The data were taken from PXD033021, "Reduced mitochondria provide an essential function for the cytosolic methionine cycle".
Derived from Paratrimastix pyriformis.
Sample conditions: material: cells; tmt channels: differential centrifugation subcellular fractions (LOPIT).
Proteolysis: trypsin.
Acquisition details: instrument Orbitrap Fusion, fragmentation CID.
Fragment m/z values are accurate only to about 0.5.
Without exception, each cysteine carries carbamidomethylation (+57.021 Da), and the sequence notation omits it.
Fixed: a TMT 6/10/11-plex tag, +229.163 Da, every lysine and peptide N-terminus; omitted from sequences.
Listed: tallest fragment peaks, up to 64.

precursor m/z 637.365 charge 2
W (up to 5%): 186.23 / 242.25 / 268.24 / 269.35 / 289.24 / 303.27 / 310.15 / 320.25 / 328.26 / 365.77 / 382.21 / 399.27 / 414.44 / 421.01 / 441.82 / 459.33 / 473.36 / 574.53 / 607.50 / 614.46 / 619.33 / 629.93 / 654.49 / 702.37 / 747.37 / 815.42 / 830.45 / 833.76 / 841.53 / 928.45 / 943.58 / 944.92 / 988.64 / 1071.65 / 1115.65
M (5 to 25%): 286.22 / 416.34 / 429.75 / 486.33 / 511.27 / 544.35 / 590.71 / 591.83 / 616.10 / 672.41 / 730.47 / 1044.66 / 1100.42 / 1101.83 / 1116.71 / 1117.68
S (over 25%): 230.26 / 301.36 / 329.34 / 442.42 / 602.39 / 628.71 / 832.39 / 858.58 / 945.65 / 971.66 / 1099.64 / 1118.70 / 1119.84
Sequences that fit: {"VLCQQLQR": "very high"}
PTMs: only the fixed ones; Elemental formula: C51[13C]4H97N16[15N]O15S; Bonds covered: 7 of 7; From protein: Highly reducing polyketide synthase sdnO (PAPYR_8743, A0ABQ8UFG9); Protein positions: 1493-1500; Organism: Paratrimastix pyriformis
What each peak is: y2 (303.27); y3 (416.34); y4 (544.35); y5 (672.41); y6 (832.39); y7 (945.65); y7++ (473.36); b1 (329.34); b2 (442.42); b3 (602.39); b4 (730.47); b5 (858.58); b6 (971.66); b7 (1099.64); y2-NH3 (286.22); y3-NH3 (399.27); y6-NH3 (815.42); y7-NH3 (928.45); b5-NH3 (841.53); a1 (301.36); a2 (414.44); a3 (574.53); a6 (943.58); a7 (1071.65); p-H2O++ (628.71)